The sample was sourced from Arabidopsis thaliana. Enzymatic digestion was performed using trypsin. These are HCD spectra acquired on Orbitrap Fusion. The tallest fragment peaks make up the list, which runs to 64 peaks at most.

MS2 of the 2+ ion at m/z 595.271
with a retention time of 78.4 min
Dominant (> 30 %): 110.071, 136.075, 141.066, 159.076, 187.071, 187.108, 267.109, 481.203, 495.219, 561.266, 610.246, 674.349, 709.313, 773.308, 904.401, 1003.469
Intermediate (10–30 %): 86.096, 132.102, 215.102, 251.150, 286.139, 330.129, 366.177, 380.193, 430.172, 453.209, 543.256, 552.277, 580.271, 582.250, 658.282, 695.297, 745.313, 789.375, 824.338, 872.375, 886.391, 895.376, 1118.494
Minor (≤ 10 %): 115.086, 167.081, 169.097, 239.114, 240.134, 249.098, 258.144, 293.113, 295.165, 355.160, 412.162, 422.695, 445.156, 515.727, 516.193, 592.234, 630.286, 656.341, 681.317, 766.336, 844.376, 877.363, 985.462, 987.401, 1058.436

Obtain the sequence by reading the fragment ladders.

The precursor is at m/z 595.271, its charge is 2+, and its neutral mass is 1188.527 Da.

The y ions, taken from the C-terminus, build up from water plus a proton (19.018):
y1 132.102: +113.084 = L/I
y2 295.165: +163.063 = Y
y4 561.266: +266.101 = a mass that would fit E + H
y5 674.349: +113.083 = L/I
y6 789.375: +115.026 = D
y7 904.401: +115.026 = D
y8 1003.469: +99.068 = V
y9 1118.494: +115.025 = D
Spacing between the final y ion and MH+: 71.04 = A

b ions read from the N-terminal end; the starting point is a proton (1.007):
b? 187.071: +186.064 = a mass that would fit W, or A + D, or E + G
b? 286.139: +99.068 = V
b? 516.193: +230.054 = perhaps D + D
b? 766.336: +250.143 = a mass that would fit H + L/I
b? 895.376: +129.040 = E
b? 1058.436: +163.060 = Y
Beyond the last b ion, up to the whole peptide (MH+, less water): 113.09 = L/I

Across the two ladders, b 766.336 to the complement of y 561.266: 137.06 = H

So the match is ADVDDIHEYL, and its mass works out to 1188.530 Da. Note that the steps do not separate L from I.

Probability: 0.99
Identified fragments:
y1 +L	132.102
y2 +Y	295.165
y4 +HE	561.266
y5 +I	674.349
y6 +D	789.375
y7 +D	904.401
y8 +V	1003.469
y9 +D	1118.494
b2 +AD	187.071
b3 +V	286.139
b5 +DD	516.193
b7 +IH	766.336
b8 +E	895.376
b9 +Y	1058.436
y4-H2O	543.256
y5-H2O	656.341
y7-H2O	886.391
y8-H2O	985.462
b8-H2O	877.363
a2	159.076
a3	258.144
int DV-CO	187.108
int DV	215.102
int HE-CO	239.114
int HE-H2O	249.098
int IH	251.150
int HE	267.109
int EY	293.113
int DVD	330.129
int DIH	366.177
int IHE	380.193
int HEY-H2O	412.162
int HEY	430.172
int DVDD	445.156
int DDIH	481.203
int DIHE	495.219
imm. L/I	86.096
imm. H	110.071
imm. Y	136.075